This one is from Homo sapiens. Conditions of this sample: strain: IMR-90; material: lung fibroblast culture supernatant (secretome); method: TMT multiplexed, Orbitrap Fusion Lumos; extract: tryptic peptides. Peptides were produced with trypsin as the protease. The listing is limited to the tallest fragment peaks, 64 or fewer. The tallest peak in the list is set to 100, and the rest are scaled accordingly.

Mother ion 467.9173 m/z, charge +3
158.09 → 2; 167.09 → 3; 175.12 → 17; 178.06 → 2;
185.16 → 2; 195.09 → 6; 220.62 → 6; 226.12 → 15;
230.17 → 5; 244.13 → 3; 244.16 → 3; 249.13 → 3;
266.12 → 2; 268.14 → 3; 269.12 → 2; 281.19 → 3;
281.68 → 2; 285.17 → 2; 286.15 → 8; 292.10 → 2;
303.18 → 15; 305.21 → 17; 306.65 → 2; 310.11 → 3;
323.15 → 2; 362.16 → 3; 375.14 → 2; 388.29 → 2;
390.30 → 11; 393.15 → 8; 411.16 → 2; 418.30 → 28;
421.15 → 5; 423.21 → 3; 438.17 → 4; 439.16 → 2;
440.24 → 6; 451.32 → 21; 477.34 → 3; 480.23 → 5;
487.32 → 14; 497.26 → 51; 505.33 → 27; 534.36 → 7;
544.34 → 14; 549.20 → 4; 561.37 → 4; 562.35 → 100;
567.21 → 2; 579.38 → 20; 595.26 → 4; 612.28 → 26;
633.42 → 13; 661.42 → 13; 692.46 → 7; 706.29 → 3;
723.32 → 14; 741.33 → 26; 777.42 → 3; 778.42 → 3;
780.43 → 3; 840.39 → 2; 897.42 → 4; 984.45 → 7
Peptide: [TMTpro]-LSGVEDGHQR
Chance of being right: 0.99
Formula: C52[13C]7H97N17[15N]2O20
Mass error: -2.3 ppm
Matched intensity: 82%
Cleavages seen: 9 of 9
From protein: Collagen alpha-1(XV) chain (COL15A1, P39059)
Residues: 124-133
Species: Homo sapiens
Measured neutral mass: 1400.730 Da
Peak labels: y(1) = 175.12, y(2) = 303.18, y(3) = 440.24, y(3)++ = 220.62, y(4) = 497.26, y(4)++ = 249.13, y(5) = 612.28, y(5)++ = 306.65, y(6) = 741.33, y(7) = 840.39, y(8) = 897.42, y(9) = 984.45, b(1) = 418.30, b(2) = 505.33, b(3) = 562.35, b(4) = 661.42, y(1)-NH3 = 158.09, y(2)-H2O = 285.17, y(2)-NH3 = 286.15, y(3)-NH3 = 423.21, y(4)-NH3 = 480.23, y(5)-NH3 = 595.26, y(6)-H2O = 723.32, y(6)-H2O++ = 362.16, b(2)-H2O = 487.32, b(3)-H2O = 544.34, a(1) = 390.30, a(2) = 477.34, a(3) = 534.36, a(4) = 633.42, internal GH-CO = 167.09, internal GH = 195.09, internal SGV-H2O = 226.12, internal SGV = 244.13, internal HQ = 266.12, internal DGH = 310.11, internal GHQ = 323.15, internal DGHQ = 438.17, internal EDGH = 439.16, cleaved tag = 305.21